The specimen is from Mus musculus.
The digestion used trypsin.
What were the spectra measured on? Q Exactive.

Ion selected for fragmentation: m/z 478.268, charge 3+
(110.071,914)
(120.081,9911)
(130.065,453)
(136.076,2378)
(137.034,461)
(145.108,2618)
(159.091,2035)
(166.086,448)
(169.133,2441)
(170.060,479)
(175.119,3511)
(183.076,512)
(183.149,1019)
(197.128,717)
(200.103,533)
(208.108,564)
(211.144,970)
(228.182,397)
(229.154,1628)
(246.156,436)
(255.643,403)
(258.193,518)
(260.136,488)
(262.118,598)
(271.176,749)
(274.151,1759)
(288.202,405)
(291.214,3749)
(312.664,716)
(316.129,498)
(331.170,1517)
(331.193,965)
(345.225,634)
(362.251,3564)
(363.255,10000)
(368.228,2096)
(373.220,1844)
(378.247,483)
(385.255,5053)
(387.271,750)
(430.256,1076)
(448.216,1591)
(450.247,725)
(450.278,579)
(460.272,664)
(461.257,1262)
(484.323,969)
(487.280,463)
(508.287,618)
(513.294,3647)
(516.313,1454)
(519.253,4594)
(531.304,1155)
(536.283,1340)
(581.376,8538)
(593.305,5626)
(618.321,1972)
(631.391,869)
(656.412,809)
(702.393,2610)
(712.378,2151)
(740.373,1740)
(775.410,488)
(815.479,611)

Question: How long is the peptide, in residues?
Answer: Residues: 11.

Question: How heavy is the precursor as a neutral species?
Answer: That works out to 1431.782 Da: (m/z − 1.00728) × 3.

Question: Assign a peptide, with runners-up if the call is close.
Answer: {"[iTRAQ4plex]-SSEAVIWEVLR": "99%"}

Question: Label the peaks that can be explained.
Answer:
145.108	cleaved tag
159.091	imm. W
175.119	y1
271.176	y2-NH3
288.202	y2
387.271	y3
448.216	b3
516.313	y4
519.253	b4
618.321	b5
702.393	y5
815.479	y6